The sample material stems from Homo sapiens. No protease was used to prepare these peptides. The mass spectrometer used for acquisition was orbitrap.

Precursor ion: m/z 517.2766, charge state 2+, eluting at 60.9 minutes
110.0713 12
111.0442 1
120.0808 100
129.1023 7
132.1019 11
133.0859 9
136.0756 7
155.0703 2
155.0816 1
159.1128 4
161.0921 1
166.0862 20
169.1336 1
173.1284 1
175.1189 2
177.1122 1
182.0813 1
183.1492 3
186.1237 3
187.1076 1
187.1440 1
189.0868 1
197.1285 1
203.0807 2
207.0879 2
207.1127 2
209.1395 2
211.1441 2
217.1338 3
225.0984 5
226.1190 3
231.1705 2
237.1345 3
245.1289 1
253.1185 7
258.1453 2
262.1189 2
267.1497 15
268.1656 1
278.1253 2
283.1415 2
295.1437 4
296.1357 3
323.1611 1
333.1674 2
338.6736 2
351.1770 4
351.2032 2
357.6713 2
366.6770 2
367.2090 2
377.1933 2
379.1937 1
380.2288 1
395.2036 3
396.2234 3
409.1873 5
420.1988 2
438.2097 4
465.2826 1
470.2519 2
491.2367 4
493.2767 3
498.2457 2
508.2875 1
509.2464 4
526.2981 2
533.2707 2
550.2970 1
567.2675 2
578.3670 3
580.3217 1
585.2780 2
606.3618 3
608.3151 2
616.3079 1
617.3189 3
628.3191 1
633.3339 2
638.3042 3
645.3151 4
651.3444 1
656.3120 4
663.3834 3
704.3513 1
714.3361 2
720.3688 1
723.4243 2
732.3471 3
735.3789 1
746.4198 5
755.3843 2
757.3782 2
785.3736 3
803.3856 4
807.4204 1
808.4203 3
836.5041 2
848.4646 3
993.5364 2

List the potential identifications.
FFNVHSAVL - 99%

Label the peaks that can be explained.
  110.0713 imm H
  120.0808 imm F
  132.1019 y1+
  207.0879 int(HS-H2O)
  209.1395 int(VH-CO)
  225.0984 int(HS)
  231.1705 y2+
  237.1345 int(VH)
  258.1453 int(SAV)
  262.1189 int(FN)
  267.1497 a2+
  278.1253 int(HSA-H2O)
  295.1437 b2+
  296.1357 int(HSA)
  323.1611 b5++
  351.1770 int(NVH)
  357.6713 b6-H2O++
  366.6770 b6++
  395.2036 int(VHSA)
  409.1873 b3+
  438.2097 int(NVHS)
  498.2457 int(FNVH)
  508.2875 y5-H2O+
  526.2981 y5+
  617.3189 a5+
  645.3151 b5+
  704.3513 a6+
  714.3361 b6-H2O+
  732.3471 b6+
  785.3736 b7-H2O+
  803.3856 b7+

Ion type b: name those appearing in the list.
b2, b3, b5, b6 and b7.